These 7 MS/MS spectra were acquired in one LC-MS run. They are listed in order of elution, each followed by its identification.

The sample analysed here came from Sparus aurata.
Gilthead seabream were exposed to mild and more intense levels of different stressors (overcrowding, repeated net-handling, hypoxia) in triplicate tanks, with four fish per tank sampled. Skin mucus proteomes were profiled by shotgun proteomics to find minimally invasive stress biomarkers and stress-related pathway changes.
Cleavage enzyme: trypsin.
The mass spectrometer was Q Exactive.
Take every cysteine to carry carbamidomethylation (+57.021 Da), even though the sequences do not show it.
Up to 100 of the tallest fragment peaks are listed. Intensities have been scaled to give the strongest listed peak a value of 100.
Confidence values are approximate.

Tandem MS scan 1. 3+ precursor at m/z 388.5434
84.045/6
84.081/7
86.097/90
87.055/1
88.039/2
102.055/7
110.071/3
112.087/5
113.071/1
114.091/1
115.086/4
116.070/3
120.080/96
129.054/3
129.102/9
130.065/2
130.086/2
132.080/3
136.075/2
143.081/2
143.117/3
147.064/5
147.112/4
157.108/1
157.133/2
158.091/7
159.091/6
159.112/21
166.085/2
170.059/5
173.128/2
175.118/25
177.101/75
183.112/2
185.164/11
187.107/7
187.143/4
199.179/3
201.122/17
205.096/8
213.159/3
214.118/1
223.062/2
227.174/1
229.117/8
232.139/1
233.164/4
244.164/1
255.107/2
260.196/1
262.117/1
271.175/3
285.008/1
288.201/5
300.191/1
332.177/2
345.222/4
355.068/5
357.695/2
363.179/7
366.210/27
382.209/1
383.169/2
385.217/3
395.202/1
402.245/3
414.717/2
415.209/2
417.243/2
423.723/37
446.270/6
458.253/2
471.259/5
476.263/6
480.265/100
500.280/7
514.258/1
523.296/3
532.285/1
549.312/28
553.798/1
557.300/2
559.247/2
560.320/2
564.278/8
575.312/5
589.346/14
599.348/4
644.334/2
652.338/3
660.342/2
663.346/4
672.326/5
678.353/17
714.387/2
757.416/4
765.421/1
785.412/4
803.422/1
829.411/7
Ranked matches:
#1 GFIDRETGLR	0.99
Protein's organism: Sparus aurata; Order taken from the database: none
Annotation:
* 175.118 = y1
* 288.201 = y2
* 345.222 = y3
* 446.270 = y4
* 575.312 = y5
* 366.210 = y6++
* 423.723 = y7++
* 480.265 = y8++
* 553.798 = y9++
* 205.096 = b2
* 157.108 = y1-H2O
* 158.091 = y1-NH3
* 271.175 = y2-NH3
* 557.300 = y5-H2O
* 714.387 = y6-NH3
* 357.695 = y6-NH3++
* 829.411 = y7-NH3
* 414.717 = y7-H2O++
* 415.209 = y7-NH3++
* 471.259 = y8-H2O++
* 177.101 = a2
* 201.122 = int ID-CO
* 229.117 = int ID
* 385.217 = int IDR
* 514.258 = int IDRE
* 532.285 = int FIDR
* 84.045 = immonium E-H2O
* 86.097 = immonium L/I
* 88.039 = immonium D
* 102.055 = immonium E
* 112.087 = immonium R-NH3
* 120.080 = immonium F

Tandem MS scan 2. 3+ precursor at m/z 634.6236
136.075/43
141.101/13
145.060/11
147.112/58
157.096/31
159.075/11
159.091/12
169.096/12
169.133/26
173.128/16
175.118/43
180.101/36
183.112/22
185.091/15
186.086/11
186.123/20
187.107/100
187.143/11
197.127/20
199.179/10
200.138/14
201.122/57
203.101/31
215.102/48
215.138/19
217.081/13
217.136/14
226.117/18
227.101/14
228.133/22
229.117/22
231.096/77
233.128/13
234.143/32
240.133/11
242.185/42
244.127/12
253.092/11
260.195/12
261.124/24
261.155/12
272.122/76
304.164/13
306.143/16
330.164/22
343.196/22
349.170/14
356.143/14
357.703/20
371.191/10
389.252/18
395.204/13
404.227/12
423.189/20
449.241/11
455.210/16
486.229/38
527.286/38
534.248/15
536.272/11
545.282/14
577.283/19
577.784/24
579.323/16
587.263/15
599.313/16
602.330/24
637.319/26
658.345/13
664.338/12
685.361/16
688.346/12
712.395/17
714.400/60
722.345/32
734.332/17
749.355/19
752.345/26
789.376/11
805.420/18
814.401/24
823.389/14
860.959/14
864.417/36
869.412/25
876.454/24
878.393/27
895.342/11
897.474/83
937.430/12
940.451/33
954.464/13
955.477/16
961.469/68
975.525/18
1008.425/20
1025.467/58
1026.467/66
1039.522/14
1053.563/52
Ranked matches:
#1 DKVDEFSGSNADTLM[Oxidation]EK	0.90
Protein's organism: Sparus aurata; Order taken from the database: D1-K2, D4-E5, S7-S9, M15-E16
Annotation:
* 147.112 = y1
* 423.189 = y3
* 536.272 = y4
* 637.319 = y5
* 752.345 = y6
* 823.389 = y7
* 937.430 = y8
* 244.127 = b2
* 343.196 = b3
* 587.263 = b5
* 734.332 = b6
* 688.346 = y6-CH4SO
* 226.117 = b2-H2O
* 227.101 = b2-NH3
Looks chimeric with: DVGVGQLLHDSK, 2+, precursor 634.33. Ions: b2 215.102, y2 234.143, b3 272.122, y3 349.170, b4 371.191, y4 486.229, y5 599.313, y6 712.395, y8 897.474, y10 1053.563

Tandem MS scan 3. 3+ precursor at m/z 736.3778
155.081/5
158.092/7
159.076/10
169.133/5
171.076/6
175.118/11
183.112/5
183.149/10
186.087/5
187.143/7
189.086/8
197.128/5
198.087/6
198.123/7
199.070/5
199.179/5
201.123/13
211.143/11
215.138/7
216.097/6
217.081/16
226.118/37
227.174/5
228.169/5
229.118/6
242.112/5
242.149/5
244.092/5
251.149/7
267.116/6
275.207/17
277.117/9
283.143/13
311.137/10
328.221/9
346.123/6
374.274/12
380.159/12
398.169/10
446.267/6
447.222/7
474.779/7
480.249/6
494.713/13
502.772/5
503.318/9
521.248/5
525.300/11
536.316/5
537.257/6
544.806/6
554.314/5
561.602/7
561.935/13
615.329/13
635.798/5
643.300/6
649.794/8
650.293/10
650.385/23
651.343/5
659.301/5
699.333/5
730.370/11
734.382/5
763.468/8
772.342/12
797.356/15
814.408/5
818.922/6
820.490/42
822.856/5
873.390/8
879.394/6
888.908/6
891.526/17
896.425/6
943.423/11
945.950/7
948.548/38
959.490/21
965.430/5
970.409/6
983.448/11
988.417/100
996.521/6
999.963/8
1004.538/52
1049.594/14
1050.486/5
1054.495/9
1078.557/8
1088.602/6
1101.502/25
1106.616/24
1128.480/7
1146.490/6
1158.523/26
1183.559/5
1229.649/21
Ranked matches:
#1 TDELREEDIGTGAGLFEVKK	0.99
Protein's organism: Sparus aurata; Order taken from the database: T1-D2, L4-E7
Annotation:
* 275.207 = y2
* 374.274 = y3
* 503.318 = y4
* 650.385 = y5
* 763.468 = y6
* 820.490 = y7
* 891.526 = y8
* 446.267 = y8++
* 948.548 = y9
* 474.779 = y9++
* 1049.594 = y10
* 525.300 = y10++
* 1106.616 = y11
* 217.081 = b2
* 346.123 = b3
* 873.390 = b7
* 988.417 = b8
* 494.713 = b8++
* 1101.502 = b9
* 1158.523 = b10
* 1088.602 = y11-H2O
* 544.806 = y11-H2O++
* 199.070 = b2-H2O
* 970.409 = b8-H2O
* 649.794 = b12-H2O++
* 189.086 = a2
* 730.370 = parent-H2O+++
* 159.076 = int GT
* 186.087 = int GAG
* 198.087 = int GTG-H2O
* 201.123 = int DI-CO
* 216.097 = int GTG
* 228.169 = int VK
* 229.118 = int DI
* 242.149 = int AGL
* 277.117 = int FE
* 447.222 = int GLFE
* 650.293 = b12-H2O++ M+1

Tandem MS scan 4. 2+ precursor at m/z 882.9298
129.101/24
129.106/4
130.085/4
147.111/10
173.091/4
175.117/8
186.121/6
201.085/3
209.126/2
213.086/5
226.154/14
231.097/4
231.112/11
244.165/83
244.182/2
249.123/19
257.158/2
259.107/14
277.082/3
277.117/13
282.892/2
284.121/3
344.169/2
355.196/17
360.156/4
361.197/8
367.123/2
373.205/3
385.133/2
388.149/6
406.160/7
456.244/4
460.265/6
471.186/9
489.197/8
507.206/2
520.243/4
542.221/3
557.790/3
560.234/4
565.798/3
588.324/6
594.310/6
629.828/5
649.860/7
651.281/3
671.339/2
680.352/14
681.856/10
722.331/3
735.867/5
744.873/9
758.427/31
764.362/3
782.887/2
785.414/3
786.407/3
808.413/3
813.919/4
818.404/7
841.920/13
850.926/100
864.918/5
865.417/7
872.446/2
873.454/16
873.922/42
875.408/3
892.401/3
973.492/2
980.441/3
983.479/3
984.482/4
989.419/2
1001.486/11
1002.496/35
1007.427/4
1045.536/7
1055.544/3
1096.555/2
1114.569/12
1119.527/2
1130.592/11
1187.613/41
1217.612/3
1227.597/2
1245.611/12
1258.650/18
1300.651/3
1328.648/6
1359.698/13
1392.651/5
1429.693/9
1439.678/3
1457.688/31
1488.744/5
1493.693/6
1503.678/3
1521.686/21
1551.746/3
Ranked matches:
#1 EFETAGKEDGLQVWR	0.99
Protein's organism: Sparus aurata; Order taken from the database: G10-L11
Annotation:
* 175.117 = y1
* 361.197 = y2
* 460.265 = y3
* 588.324 = y4
* 758.427 = y6
* 873.454 = y7
* 1002.496 = y8
* 1130.592 = y9
* 565.798 = y9++
* 1187.613 = y10
* 594.310 = y10++
* 1258.650 = y11
* 629.828 = y11++
* 1359.698 = y12
* 680.352 = y12++
* 1488.744 = y13
* 744.873 = y13++
* 818.404 = y14++
* 277.117 = b2
* 406.160 = b3
* 507.206 = b4
* 892.401 = b8
* 1007.427 = b9
* 344.169 = y2-NH3
* 984.482 = y8-H2O
* 735.867 = y13-H2O++
* 259.107 = b2-H2O
* 388.149 = b3-H2O
* 489.197 = b4-H2O
* 560.234 = b5-H2O
* 989.419 = b9-H2O
* 249.123 = a2
* 873.922 = parent-H2O++
* 173.091 = int TA
* 186.121 = int GK
* 213.086 = int ET-H2O
* 231.097 = int ET
* 257.158 = int AGK

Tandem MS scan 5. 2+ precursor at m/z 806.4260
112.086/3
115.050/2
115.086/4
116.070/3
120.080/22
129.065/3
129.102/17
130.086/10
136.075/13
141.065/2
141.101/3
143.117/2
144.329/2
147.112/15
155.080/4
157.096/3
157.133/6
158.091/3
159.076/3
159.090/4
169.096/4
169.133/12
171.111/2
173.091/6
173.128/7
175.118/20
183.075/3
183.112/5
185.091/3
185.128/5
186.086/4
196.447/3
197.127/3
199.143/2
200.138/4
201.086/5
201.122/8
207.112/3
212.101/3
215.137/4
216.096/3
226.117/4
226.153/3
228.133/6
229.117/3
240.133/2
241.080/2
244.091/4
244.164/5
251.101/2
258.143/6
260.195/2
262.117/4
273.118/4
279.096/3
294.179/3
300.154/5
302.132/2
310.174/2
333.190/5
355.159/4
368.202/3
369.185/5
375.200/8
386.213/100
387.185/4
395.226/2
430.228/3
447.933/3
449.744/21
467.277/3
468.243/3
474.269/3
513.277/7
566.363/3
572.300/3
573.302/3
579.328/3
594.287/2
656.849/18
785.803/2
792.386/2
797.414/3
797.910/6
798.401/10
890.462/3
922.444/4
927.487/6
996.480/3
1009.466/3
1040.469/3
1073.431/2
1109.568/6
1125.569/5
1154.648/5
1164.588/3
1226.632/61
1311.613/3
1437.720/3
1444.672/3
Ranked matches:
#1 ALDSVLDQLRDPNR	0.90
Protein's organism: Sparus aurata; Order taken from the database: A1-L2, V5-D7, Q8-D11, P12-N13
Annotation:
* 175.118 = y1
* 386.213 = y3
* 449.744 = y7++
* 656.849 = y11++
* 185.128 = b2
* 300.154 = b3
* 387.185 = b4
* 1226.632 = b11
* 1437.720 = b13
* 158.091 = y1-NH3
* 368.202 = y3-H2O
* 369.185 = y3-NH3
* 996.480 = y8-NH3
* 1109.568 = y9-NH3
* 468.243 = b5-H2O
* 157.133 = a2
* 797.414 = parent-H2O++
* 797.910 = parent-NH3++
* 201.122 = int LD-CO
* 212.101 = int PN
* 216.096 = int DQ-CO
* 229.117 = int LD
* 244.091 = int DQ
* 302.132 = int DSV
* 513.277 = int DQLR
* 112.086 = immonium R-NH3

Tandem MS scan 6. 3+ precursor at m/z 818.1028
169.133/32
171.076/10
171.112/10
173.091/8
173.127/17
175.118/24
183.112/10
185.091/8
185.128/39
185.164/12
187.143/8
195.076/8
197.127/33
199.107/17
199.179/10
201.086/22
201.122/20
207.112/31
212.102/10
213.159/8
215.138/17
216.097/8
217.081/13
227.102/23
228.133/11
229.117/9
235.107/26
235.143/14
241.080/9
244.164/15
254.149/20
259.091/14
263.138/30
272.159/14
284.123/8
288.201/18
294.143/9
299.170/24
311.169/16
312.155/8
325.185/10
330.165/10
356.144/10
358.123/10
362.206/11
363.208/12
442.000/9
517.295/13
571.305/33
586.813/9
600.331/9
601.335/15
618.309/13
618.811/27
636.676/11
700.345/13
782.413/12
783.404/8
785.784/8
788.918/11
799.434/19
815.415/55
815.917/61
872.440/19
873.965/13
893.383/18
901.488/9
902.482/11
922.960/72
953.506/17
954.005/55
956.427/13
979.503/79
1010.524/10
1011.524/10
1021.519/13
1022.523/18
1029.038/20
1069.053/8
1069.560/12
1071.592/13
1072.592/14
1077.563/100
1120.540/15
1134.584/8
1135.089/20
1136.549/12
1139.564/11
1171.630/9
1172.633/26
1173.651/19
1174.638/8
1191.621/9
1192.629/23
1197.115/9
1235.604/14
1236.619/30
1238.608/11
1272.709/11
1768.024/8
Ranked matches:
#1 ALNPVITNPIYDNRAPNTAELR	0.90
Protein's organism: Sparus aurata; Order taken from the database: A1-L2, P9-D12, N13-E20
Annotation:
* 175.118 = y1
* 288.201 = y2
* 571.305 = y10++
* 815.415 = y14++
* 872.440 = y15++
* 922.960 = y16++
* 979.503 = y17++
* 1029.038 = y18++
* 1077.563 = y19++
* 1134.584 = y20++
* 185.128 = b2
* 299.170 = b3
* 782.413 = y7-H2O
* 1010.524 = y9-NH3
* 1238.608 = y11-H2O
* 1069.053 = y19-NH3++
* 311.169 = int NPV
* 325.185 = int LNP
* 815.917 = y14++ M+1
* 1011.524 = y9-NH3 M+1
* 1069.560 = y19-NH3++ M+1
* 1135.089 = y20++ M+1

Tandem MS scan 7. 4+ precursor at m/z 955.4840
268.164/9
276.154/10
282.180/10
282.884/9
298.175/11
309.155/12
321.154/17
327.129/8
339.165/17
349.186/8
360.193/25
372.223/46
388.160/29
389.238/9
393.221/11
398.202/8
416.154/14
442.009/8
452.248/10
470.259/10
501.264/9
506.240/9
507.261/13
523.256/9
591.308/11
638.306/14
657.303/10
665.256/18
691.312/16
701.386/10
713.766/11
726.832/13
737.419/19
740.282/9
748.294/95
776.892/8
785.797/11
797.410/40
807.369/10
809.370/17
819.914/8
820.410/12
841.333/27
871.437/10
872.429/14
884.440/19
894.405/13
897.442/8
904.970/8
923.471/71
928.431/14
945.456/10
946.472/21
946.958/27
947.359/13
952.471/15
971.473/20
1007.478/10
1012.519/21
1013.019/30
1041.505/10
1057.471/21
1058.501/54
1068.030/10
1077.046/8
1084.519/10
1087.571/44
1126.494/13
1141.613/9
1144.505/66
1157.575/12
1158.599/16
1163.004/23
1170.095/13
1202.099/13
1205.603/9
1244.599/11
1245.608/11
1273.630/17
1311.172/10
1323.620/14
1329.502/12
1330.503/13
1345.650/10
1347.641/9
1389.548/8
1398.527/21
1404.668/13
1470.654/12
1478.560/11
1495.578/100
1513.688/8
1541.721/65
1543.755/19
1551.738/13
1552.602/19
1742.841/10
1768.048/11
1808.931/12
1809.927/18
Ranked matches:
#1 RVEIADDEESPASAAPASTLPAVPVTSVSSSPQAEPQK	0.90
Protein's organism: Sparus aurata; Order taken from the database: R1-E8, P11-A14, A15-L20, P21-V25, P32-A34, P36-K38
Annotation:
* 372.223 = y3
* 501.264 = y4
* 797.410 = y7
* 884.440 = y8
* 971.473 = y9
* 1058.501 = y10
* 1157.575 = y11
* 1244.599 = y12
* 1345.650 = y13
* 1808.931 = y18
* 904.970 = y18++
* 928.431 = b8
* 1057.471 = b9
* 1144.505 = b10
* 1470.654 = b14
* 1126.494 = b10-H2O
* 691.312 = b13-H2O++
* 726.832 = b14-H2O++
* 1551.738 = b32-NH3++
* 1273.630 = parent+++
* 268.164 = int PAV
* 282.180 = int LPA
* 298.175 = int PVT
* 398.202 = int PASAA
* 470.259 = int PASTL
* 1245.608 = y12 M+1
* 1809.927 = y18 M+1